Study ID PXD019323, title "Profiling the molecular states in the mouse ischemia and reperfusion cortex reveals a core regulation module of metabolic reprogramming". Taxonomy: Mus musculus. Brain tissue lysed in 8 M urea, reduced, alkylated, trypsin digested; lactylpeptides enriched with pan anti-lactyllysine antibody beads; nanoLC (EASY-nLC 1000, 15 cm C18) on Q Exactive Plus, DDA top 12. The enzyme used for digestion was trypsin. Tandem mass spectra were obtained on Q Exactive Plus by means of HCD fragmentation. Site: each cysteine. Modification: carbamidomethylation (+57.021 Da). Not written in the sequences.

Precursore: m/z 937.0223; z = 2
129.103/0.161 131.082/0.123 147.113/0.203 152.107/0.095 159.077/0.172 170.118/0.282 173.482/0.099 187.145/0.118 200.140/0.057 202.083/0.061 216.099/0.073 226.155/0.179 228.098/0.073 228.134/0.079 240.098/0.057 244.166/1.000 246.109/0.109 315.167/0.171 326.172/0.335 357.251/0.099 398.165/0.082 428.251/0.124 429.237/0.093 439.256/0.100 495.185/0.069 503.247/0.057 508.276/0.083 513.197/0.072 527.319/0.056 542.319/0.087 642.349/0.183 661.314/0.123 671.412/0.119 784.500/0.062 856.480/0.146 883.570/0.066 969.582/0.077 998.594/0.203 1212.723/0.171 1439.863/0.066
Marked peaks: y1 = 147.11, y2 = 244.17, y3 = 357.25, y6 = 671.41, y7 = 784.50, y8 = 883.57, y9 = 998.59, y10 = 1212.72, y12 = 1439.86, b2 = 159.08, b3 = 246.11, b7 = 661.31, y1-H2O = 129.10, y2-H2O = 226.16, b3-H2O = 228.10, a2 = 131.08, internal-NL-CO = 200.14, internal-SN = 202.08, internal-TN = 216.10, internal-NL = 228.13, internal-LSN = 315.17, internal-LSNL = 428.25, internal-K(hib)DV = 429.24, internal-LK(hib)DV = 542.32
Ranked matches:
1) SASSTNLK(hib)DVLSNLIPK - 90%
Modified residues: hydroxyisobutyrylation on K8; Formula: C81H141N21O29; Bond coverage: 11 of 16; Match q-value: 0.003; Protein: Citrate synthase, mitochondrial (Cs, Q9CZU6); Precursor neutral mass: 1872.030 Da; Peptide ends: one end was not made by the enzyme; Stretches of unproven order: S1-A2, S4-T5, N6-L7, S12-L14